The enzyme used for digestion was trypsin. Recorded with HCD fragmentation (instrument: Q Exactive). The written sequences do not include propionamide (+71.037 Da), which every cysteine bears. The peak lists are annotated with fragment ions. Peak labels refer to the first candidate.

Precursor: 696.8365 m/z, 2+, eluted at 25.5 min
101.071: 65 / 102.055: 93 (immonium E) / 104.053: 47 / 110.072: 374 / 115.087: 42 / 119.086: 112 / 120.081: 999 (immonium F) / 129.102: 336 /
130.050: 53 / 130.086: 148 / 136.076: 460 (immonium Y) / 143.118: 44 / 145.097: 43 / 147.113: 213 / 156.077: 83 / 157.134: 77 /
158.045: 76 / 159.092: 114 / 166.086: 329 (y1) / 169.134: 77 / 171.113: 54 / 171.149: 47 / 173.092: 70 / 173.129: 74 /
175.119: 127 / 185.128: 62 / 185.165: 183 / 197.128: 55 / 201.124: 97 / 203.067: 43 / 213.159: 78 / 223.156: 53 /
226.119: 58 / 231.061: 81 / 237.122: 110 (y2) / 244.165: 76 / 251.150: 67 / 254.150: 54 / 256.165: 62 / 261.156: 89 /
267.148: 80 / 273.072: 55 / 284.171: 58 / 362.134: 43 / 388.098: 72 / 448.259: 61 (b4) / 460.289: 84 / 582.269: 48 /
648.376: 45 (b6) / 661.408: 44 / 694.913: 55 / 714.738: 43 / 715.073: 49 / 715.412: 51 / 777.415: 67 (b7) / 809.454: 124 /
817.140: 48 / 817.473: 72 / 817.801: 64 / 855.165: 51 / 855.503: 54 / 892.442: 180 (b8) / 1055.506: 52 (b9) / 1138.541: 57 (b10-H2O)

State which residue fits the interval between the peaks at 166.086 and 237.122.
Subtraction gives 71.036, which matches the residue mass of alanine (A) (71.037).

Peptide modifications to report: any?
No modification to report.

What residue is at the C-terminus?
Phenylalanine, i.e. F.

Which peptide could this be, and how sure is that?
KGYVSLEDYTAF
Match probability: 99%

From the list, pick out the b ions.
b4, b6, b7, b8 and b9.